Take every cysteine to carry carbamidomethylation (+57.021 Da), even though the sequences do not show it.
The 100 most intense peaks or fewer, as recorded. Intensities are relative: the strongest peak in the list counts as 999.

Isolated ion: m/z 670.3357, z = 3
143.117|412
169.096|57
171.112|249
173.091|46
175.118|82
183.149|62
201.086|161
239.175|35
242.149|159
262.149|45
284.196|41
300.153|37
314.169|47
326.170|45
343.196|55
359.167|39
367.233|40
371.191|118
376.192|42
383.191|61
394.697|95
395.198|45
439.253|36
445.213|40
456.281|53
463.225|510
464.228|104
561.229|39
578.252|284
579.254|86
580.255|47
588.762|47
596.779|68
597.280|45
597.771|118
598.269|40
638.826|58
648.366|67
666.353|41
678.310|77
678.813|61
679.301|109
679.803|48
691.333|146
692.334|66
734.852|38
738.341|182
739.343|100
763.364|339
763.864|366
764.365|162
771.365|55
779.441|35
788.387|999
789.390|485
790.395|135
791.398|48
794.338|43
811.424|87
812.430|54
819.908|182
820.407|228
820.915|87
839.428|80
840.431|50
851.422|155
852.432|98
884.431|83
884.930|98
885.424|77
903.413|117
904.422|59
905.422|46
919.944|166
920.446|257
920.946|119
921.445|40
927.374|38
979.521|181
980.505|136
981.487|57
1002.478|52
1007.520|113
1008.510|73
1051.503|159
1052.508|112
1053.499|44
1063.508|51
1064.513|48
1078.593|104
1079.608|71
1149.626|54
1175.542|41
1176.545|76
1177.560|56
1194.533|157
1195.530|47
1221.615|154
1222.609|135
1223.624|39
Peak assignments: no ion series assigned
Call: no reliable match
Precursor neutral mass: 2007.985 Da

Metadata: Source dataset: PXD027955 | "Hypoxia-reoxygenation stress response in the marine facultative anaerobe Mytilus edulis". This sample is of Mytilus edulis origin. Recorded for this sample: material: digestive gland mitochondria; extract: phosphoprotein enrichment; treatment: hypoxia-reoxygenation (10 min anoxia, 15 min reoxygenation). Proteins were subjected to digestion with trypsin. Mass spectrometer: Q Exactive.